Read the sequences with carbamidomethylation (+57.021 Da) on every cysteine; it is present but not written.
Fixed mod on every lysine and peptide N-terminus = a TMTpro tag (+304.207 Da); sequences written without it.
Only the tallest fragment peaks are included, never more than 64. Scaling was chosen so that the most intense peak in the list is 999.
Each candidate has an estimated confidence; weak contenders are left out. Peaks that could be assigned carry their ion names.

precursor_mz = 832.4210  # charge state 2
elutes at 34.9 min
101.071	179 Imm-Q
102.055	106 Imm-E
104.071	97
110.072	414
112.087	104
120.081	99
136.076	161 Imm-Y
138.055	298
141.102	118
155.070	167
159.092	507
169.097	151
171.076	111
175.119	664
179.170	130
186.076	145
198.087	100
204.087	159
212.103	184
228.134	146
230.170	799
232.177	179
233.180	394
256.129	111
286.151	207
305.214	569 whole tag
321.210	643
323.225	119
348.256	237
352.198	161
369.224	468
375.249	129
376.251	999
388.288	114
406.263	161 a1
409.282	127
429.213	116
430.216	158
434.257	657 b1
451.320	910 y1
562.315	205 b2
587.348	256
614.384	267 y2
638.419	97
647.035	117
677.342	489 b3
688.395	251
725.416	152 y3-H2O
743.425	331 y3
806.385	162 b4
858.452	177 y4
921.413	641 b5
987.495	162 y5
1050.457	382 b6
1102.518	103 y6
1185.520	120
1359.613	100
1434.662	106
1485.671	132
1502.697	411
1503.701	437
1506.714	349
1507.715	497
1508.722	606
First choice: EQDEDEYK - high
Modified residues: only the fixed ones | Molecular formula: C59[13C]14H112N12[15N]4O27 | Matched intensity: 33% | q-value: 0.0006 | Protein match: G patch domain-containing protein 11 (GPATCH11, Q8N954) | Location: 228-235 | Taxon: Homo sapiens

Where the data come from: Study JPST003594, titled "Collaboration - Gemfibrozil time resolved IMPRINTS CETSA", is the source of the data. Organism of origin: Homo sapiens. The sample: strain: PC3; fraction: 18. Protein digestion was performed with trypsin. MS/MS on Q Exactive, fragmentation by HCD.